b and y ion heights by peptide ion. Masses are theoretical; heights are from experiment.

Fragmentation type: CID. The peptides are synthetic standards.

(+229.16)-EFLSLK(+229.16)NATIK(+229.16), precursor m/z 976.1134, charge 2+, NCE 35
    359.213 | 2020 "b1"
    376.276 | 5654 "y1"
    388.247 | 202 "y5 2+"
    489.360 | 2424 "y2"
    506.281 | 3838 "b2"
    566.876 | 606 "y6 2+"
    588.873 | 505 "b6 2+"
    590.407 | 2929 "y3"
    619.365 | 4343 "b3"
    623.418 | 808 "y7 2+"
    645.895 | 606 "b7 2+"
    661.445 | 2627 "y4"
    666.934 | 3635 "y8 2+"
    681.413 | 1717 "b8 2+"
    706.397 | 8583 "b4"
    723.476 | 2323 "y9 2+"
    731.937 | 4948 "b9 2+"
    775.488 | 5556 "y5"
    788.479 | 2727 "b10 2+"
    797.011 | 9999 "y10 2+"
    819.481 | 2020 "b5"
    1132.745 | 5151 "y6"
    1176.739 | 4343 "b6"
    1245.829 | 2121 "y7"
    1290.782 | 3232 "b7"
    1332.861 | 5654 "y8"
    1361.819 | 2727 "b8"
    1445.946 | 1717 "y9"
    1462.867 | 3029 "b9"
    1575.951 | 3737 "b10"
    1593.014 | 1616 "y10"

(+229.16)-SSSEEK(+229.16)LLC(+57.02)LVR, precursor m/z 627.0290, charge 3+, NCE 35
    274.187 | 400 "y2"
    317.202 | 500 "b1"
    387.271 | 500 "y3"
    404.234 | 400 "b2"
    491.266 | 600 "b3"
    547.302 | 800 "y4"
    553.808 | 4899 "b6 2+"
    565.868 | 4799 "y7 2+"
    610.350 | 6201 "b7 2+"
    620.309 | 1000 "b4"
    660.386 | 900 "y5"
    666.892 | 6098 "b8 2+"
    694.910 | 200 "y9 2+"
    738.426 | 1000 "y10 2+"
    746.908 | 9501 "b9 2+"
    749.352 | 2199 "b5"
    773.470 | 900 "y6"
    781.942 | 2400 "y11 2+"
    803.450 | 9301 "b10 2+"
    852.984 | 9999 "b11 2+"
    1332.777 | 100 "b8"

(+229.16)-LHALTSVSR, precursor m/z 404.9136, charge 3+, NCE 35
    175.119 | 545 "y1"
    240.660 | 4362 "b2 2+"
    262.151 | 1273 "y2"
    275.153 | 545 "y5 2+"
    276.179 | 8183 "b3 2+"
    331.695 | 364 "y6 2+"
    332.721 | 6181 "b4 2+"
    343.254 | 727 "b1"
    361.219 | 1637 "y3"
    367.214 | 364 "y7 2+"
    383.245 | 3091 "b5 2+"
    426.761 | 364 "b6 2+"
    435.743 | 1273 "y8 2+"
    448.251 | 4362 "y4"
    476.295 | 364 "b7 2+"
    480.313 | 5092 "b2"
    519.811 | 182 "b8 2+"
    549.299 | 9999 "y5"
    551.350 | 5273 "b3"
    662.383 | 1817 "y6"
    664.434 | 727 "b4"
    733.420 | 364 "y7"

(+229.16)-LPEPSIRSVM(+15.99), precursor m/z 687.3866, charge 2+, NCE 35
    343.254 | 4699 "b1"
    403.215 | 100 "y7 2+"
    511.813 | 700 "b7 2+"
    516.263 | 100 "y9 2+"
    555.329 | 700 "b8 2+"
    569.350 | 2600 "b3"
    604.864 | 1700 "b9 2+"
    753.434 | 200 "b5"
    805.424 | 2900 "y7"
    866.518 | 400 "b6"
    1031.519 | 9999 "y9"

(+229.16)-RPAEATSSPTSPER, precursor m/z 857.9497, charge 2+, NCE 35
    304.162 | 100 "y2"
    386.271 | 3100 "b1"
    387.193 | 900 "y7 2+"
    401.214 | 700 "y3"
    471.764 | 200 "b7 2+"
    483.324 | 200 "b2"
    515.280 | 300 "b8 2+"
    554.361 | 500 "b3"
    614.330 | 700 "b10 2+"
    657.846 | 700 "b11 2+"
    665.318 | 300 "y13 2+"
    683.404 | 2099 "b4"
    686.347 | 1100 "y6"
    706.373 | 200 "b12 2+"
    754.441 | 500 "b5"
    770.894 | 2600 "b13 2+"
    773.379 | 500 "y7"
    942.521 | 400 "b7"
    961.458 | 700 "y9"
    1029.553 | 900 "b8"
    1032.496 | 3601 "y10"
    1161.538 | 500 "y11"
    1227.653 | 500 "b10"
    1232.575 | 200 "y12"
    1314.685 | 900 "b11"
    1329.628 | 9999 "y13"
    1540.781 | 2500 "b13"

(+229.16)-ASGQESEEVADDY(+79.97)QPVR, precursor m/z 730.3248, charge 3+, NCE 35
    274.187 | 202 "y2"
    301.207 | 606 "b1"
    371.240 | 5251 "y3"
    388.239 | 505 "b2"
    429.181 | 505 "y6 2+"
    445.261 | 505 "b3"
    486.695 | 606 "y7 2+"
    499.299 | 2727 "y4"
    522.213 | 1616 "y8 2+"
    571.748 | 1414 "y9 2+"
    573.319 | 9999 "b4"
    636.269 | 1717 "y10 2+"
    700.790 | 2828 "y11 2+"
    702.362 | 5956 "b5"
    742.328 | 3636 "y5"
    744.306 | 808 "y12 2+"
    789.394 | 1414 "b6"
    808.827 | 202 "y13 2+"
    857.355 | 4038 "y6"
    872.857 | 303 "y14 2+"
    901.367 | 1918 "y15 2+"
    918.437 | 2322 "b7"
    944.883 | 505 "y16 2+"
    972.382 | 9190 "y7"
    1043.419 | 6360 "y8"
    1047.479 | 4746 "b8"
    1142.488 | 505 "y9"
    1146.548 | 3434 "b9"
    1217.585 | 2120 "b10"
    1271.530 | 101 "y10"
    1332.612 | 606 "b11"
    1447.639 | 404 "b12"
    1690.668 | 202 "b13"
    1818.727 | 202 "b14"

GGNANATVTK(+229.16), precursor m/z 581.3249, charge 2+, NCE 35
    229.093 | 100 "b3"
    300.130 | 500 "b4"
    374.742 | 100 "y5 2+"
    376.276 | 2800 "y1"
    414.173 | 500 "b5"
    431.763 | 200 "y6 2+"
    467.282 | 300 "y7 2+"
    477.323 | 9999 "y2"
    485.210 | 2700 "b6"
    524.303 | 600 "y8 2+"
    576.392 | 2600 "y3"
    677.440 | 3501 "y4"
    685.326 | 3100 "b8"
    748.477 | 1600 "y5"
    786.374 | 1200 "b9"
    862.520 | 1200 "y6"
    933.557 | 300 "y7"

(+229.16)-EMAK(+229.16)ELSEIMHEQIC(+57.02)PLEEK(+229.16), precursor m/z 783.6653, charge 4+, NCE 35
    376.276 | 900 "y1"
    422.753 | 600 "y5 2+"
    490.253 | 200 "b2"
    502.768 | 600 "y6 2+"
    504.596 | 200 "y10 3+"
    505.318 | 1200 "y2"
    524.299 | 400 "b5 2+"
    548.276 | 100 "y11 3+"
    580.841 | 400 "b6 2+"
    586.649 | 800 "b11 3+"
    623.339 | 300 "y8 2+"
    624.357 | 200 "b7 2+"
    629.663 | 3401 "b12 3+"
    634.361 | 1500 "y3"
    657.995 | 200 "y14 3+"
    672.350 | 9999 "b13 3+"
    687.860 | 200 "y9 2+"
    688.878 | 1300 "b8 2+"
    695.690 | 400 "y15 3+"
    710.044 | 2099 "b14 3+"
    738.704 | 300 "y16 3+"
    745.420 | 2199 "b9 2+"
    747.445 | 900 "y4"
    756.390 | 800 "y10 2+"
    763.388 | 7001 "b15 3+"
    795.739 | 200 "b16 3+"
    810.941 | 2500 "b10 2+"
    821.910 | 100 "y11 2+"
    833.433 | 600 "b17 3+"
    844.498 | 5497 "y5"
    857.790 | 100 "y17 3+"
    876.448 | 1300 "b18 3+"
    878.452 | 300 "y12 2+"
    879.470 | 1200 "b11 2+"
    881.469 | 100 "y18 3+"
    918.548 | 100 "b4"
    919.462 | 400 "b19 3+"
    925.149 | 200 "y19 3+"
    943.991 | 1400 "b12 2+"
    986.490 | 500 "y14 2+"
    1004.528 | 2500 "y6"
    1008.021 | 1300 "b13 2+"
    1043.031 | 200 "y15 2+"
    1064.563 | 1100 "b14 2+"
    1117.612 | 600 "y7"
    1144.578 | 700 "b15 2+"
    1245.671 | 200 "y8"

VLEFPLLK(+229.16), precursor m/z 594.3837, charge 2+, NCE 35
    213.160 | 700 "b2"
    342.202 | 1500 "b3"
    350.252 | 1500 "y4 2+"
    376.276 | 7099 "y1"
    423.786 | 2600 "y5 2+"
    488.307 | 400 "y6 2+"
    489.360 | 4799 "y2"
    544.849 | 400 "y7 2+"
    602.444 | 1000 "y3"
    699.497 | 9999 "y4"
    812.492 | 1800 "b7"
    846.565 | 1800 "y5"
    975.608 | 800 "y6"

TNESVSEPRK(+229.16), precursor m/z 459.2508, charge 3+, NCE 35
    216.098 | 1000 "b2"
    315.218 | 2400 "y3 2+"
    345.140 | 600 "b3"
    376.276 | 100 "y1"
    379.740 | 600 "y4 2+"
    423.256 | 1400 "y5 2+"
    432.173 | 300 "b4"
    472.790 | 1100 "y6 2+"
    516.306 | 4499 "y7 2+"
    531.241 | 100 "b5"
    580.827 | 9999 "y8 2+"
    629.430 | 300 "y3"
    637.849 | 500 "y9 2+"